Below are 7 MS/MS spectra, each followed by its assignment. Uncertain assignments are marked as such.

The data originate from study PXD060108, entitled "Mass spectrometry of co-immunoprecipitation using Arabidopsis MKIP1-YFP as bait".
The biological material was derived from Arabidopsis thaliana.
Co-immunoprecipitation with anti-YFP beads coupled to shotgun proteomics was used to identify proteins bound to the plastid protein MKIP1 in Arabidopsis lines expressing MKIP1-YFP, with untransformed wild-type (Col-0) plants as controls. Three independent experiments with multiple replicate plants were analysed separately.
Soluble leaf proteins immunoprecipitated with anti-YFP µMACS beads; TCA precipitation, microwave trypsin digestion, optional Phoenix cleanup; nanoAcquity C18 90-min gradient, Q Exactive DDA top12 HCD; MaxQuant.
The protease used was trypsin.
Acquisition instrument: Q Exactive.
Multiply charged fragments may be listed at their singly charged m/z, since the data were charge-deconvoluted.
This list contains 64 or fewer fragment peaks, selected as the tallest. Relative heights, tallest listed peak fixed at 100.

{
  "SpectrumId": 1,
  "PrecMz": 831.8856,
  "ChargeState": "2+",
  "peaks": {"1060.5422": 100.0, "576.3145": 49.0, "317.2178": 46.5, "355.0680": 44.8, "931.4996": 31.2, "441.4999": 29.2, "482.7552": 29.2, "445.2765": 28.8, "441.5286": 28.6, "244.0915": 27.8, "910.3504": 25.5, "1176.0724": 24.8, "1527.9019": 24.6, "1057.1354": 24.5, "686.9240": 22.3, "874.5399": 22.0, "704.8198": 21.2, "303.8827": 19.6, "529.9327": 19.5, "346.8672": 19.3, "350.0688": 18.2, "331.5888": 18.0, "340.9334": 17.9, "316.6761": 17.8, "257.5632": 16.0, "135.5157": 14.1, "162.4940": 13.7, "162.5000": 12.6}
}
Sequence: ETDQEEQNIMQGLK - 90%
Intensity explained: 33% | Bond coverage: 5 of 13
Matched peaks: 1060.54 -> y9 | 576.31 -> y5 | 317.22 -> y3 | 931.50 -> y8 | 445.28 -> y4

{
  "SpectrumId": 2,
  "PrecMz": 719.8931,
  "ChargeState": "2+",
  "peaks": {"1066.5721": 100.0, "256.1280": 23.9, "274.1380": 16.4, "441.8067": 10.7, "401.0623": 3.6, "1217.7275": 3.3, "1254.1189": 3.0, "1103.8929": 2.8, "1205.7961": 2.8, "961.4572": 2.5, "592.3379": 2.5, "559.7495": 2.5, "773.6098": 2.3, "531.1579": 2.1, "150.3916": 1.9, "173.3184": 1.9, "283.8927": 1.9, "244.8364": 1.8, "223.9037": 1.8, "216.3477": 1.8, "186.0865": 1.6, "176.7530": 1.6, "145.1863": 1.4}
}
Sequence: SSVVPPTPIEVADK - 60%
Matched peaks: 1066.57 -> y10 | 256.13 -> b3-H2O | 274.14 -> b3

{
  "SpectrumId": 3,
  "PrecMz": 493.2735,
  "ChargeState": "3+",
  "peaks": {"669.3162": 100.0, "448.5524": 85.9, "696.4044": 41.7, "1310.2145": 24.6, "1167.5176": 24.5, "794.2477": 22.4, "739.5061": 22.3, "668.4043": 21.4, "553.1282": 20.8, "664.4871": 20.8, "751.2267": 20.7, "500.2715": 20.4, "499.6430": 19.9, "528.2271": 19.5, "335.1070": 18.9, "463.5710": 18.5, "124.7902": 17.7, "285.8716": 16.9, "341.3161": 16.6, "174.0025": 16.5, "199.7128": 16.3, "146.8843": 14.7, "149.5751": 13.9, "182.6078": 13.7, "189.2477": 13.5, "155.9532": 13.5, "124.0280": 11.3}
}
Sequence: LPPFQIITETYR - 60%
Matched peaks: 669.32 -> y5 | 696.40 -> b6

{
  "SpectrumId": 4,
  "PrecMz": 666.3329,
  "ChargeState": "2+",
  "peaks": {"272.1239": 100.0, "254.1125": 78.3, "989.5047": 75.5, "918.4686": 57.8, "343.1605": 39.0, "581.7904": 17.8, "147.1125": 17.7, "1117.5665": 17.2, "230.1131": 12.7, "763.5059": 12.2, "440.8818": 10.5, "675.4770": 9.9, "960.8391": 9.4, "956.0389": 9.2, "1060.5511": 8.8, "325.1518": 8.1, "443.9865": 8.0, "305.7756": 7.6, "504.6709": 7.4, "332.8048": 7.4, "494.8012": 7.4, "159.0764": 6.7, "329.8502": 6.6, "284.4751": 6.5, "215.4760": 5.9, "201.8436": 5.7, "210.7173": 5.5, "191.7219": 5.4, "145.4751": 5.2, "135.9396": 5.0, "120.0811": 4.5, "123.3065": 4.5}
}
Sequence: (+42.01)-ATGAATENQWLK - 90%
Intensity explained: 72% | Bond coverage: 5 of 11
Matched peaks: 272.12 -> b3 | 254.11 -> b3-H2O | 989.50 -> y8 | 918.47 -> y7 | 343.16 -> b4 | 147.11 -> y1 | 1117.57 -> y10 | 230.11 -> internal TGA | 1060.55 -> y9 | 325.15 -> b4-H2O | 159.08 -> internal TG

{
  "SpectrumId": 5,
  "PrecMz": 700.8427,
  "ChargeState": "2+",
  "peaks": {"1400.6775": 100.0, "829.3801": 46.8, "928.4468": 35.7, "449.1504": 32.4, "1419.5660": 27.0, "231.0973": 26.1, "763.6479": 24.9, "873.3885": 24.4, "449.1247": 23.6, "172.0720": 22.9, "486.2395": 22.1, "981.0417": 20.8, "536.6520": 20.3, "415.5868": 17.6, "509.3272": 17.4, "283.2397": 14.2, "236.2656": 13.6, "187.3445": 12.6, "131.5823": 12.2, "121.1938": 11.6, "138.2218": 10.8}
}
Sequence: NGTSLVNGAHDTSK - 60%
Matched peaks: 1400.68 -> precursor | 829.38 -> y8 | 928.45 -> y9 | 172.07 -> b2

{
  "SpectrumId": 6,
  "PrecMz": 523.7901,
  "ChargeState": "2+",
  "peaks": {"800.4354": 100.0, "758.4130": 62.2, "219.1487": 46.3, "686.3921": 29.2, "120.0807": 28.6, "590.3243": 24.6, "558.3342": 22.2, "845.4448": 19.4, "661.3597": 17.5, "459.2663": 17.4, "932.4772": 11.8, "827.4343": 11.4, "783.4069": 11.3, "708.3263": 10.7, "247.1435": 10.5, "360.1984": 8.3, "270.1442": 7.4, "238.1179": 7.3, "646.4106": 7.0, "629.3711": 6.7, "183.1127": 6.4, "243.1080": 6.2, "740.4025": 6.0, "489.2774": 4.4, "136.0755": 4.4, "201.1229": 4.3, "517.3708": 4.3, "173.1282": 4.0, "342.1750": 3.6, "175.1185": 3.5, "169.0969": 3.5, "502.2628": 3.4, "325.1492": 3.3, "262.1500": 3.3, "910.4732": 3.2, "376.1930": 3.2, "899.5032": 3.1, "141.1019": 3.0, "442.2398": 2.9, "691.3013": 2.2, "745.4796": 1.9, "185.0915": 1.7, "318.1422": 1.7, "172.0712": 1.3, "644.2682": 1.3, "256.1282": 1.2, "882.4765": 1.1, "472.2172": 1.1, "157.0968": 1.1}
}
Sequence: FVNGAVVGQR - 99%
Intensity explained: 55% | Bond coverage: 8 of 9
Matched peaks: 800.44 -> y8 | 219.15 -> a2 | 686.39 -> y7 | 120.08 -> F immonium | 558.33 -> y5 | 459.27 -> y4 | 783.41 -> y8-NH3 | 247.14 -> b2 | 360.20 -> y3 | 629.37 -> y6 | 243.11 -> internal NGA | 342.18 -> internal VNGA | 175.12 -> y1 | 899.50 -> y9 | 442.24 -> y4-NH3 | 172.07 -> internal NG | 882.48 -> y9-NH3 | 472.22 -> b5-NH3 | 157.10 -> internal VG

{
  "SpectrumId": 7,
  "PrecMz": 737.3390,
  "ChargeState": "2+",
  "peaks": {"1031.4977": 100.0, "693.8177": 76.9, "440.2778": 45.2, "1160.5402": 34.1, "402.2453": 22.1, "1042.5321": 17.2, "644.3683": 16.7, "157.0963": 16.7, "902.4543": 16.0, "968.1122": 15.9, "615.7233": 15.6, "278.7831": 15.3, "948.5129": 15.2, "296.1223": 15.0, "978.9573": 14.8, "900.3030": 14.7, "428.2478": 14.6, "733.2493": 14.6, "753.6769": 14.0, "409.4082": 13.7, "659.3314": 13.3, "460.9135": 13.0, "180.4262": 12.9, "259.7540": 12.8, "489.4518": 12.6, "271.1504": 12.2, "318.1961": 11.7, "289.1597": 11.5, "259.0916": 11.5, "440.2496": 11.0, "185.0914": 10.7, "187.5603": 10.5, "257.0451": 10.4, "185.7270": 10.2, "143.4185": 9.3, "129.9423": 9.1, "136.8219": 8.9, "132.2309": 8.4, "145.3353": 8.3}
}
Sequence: SPEEEEEELLNR - 99%
Intensity explained: 48% | Bond coverage: 8 of 11
Matched peaks: 1031.50 -> y8 | 693.82 -> y11²⁺ | 1160.54 -> y9 | 402.25 -> y3 | 644.37 -> y5 | 157.10 -> a2 | 902.45 -> y7 | 296.12 -> b3-H2O | 271.15 -> y2-H2O | 289.16 -> y2 | 259.09 -> internal EE | 185.09 -> b2